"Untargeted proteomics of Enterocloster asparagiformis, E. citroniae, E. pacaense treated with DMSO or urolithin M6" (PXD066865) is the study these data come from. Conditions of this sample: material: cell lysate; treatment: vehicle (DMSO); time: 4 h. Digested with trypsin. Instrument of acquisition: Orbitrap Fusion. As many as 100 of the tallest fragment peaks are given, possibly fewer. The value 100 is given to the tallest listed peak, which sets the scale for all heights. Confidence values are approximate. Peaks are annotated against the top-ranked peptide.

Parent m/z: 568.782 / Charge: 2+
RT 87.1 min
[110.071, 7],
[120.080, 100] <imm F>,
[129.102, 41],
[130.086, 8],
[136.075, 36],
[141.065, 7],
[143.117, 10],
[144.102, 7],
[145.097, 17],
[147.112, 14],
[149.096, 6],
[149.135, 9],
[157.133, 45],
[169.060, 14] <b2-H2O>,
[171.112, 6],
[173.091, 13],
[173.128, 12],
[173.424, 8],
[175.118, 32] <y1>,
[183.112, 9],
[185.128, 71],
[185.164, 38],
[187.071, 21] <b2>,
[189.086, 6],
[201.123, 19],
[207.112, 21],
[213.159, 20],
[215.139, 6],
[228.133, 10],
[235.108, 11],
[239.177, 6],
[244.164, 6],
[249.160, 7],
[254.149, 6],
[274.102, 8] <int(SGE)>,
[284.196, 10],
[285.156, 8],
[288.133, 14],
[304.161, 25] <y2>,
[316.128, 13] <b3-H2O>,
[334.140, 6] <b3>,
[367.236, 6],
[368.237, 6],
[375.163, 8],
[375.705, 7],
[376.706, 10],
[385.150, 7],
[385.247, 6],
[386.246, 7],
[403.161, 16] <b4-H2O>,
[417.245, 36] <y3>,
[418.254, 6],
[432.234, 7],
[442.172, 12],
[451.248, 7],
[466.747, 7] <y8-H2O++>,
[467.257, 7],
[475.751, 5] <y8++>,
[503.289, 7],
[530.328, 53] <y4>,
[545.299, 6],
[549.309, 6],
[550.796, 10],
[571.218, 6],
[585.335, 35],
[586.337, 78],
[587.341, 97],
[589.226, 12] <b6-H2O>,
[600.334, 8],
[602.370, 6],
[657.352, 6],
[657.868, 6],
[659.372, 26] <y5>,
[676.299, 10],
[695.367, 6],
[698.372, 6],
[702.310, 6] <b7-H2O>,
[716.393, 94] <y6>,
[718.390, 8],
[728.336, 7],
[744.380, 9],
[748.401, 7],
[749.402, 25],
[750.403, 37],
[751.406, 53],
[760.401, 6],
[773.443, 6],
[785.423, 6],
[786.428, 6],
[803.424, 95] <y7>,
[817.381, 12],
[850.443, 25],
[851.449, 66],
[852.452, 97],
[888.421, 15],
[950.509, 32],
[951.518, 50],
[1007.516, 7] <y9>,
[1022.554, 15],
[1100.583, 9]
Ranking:
1. EGFSGELLER, 0.99
PTMs: none | Matched intensity: 29% | Bonds covered: 9 of 9 | Species: [Clostridium] asparagiforme | Order taken from the database: none